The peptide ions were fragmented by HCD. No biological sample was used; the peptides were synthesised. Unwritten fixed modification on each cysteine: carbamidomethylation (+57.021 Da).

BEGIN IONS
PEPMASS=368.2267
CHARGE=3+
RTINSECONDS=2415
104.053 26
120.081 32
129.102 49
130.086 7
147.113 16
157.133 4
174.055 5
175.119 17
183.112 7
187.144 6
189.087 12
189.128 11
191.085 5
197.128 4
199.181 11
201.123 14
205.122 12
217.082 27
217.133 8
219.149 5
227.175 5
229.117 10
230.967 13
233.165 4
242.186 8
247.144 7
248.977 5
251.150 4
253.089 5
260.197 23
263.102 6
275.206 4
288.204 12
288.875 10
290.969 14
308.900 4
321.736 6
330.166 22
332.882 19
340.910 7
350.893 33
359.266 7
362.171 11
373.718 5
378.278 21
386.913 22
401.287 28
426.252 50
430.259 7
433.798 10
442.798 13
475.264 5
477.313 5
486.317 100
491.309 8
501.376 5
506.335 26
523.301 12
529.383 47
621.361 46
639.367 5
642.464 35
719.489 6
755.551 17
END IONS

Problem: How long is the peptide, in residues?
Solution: The peptide is 9 residues long.

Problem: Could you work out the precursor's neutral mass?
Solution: The neutral mass is 1101.658 Da, from (m/z − 1.00728) × 3.

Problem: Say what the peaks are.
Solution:
104.05 → imm. M
175.12 → y(1)
191.09 → a(2)
288.20 → y(2)
321.74 → y(5)(2+)
330.17 → SEL internal
378.28 → y(6)(2+)
401.29 → y(3)
433.80 → y(7)-18(2+)
442.80 → y(7)(2+)
477.31 → y(8)-18(2+)
486.32 → y(8)(2+)
529.38 → y(4)
642.46 → y(5)
755.55 → y(6)

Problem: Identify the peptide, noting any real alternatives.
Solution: MSELIKIIR
Certainty: secure, 99%

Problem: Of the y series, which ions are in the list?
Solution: y1, y2, y3, y4, y5, y6, y7 and y8.

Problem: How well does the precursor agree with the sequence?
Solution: The m/z should be 368.2266 in theory, so the error is +0.2 ppm.

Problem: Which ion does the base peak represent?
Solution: That peak, m/z 486.317, is y(8)(2+): the last 8 residues (SELIKIIR), charge 2+.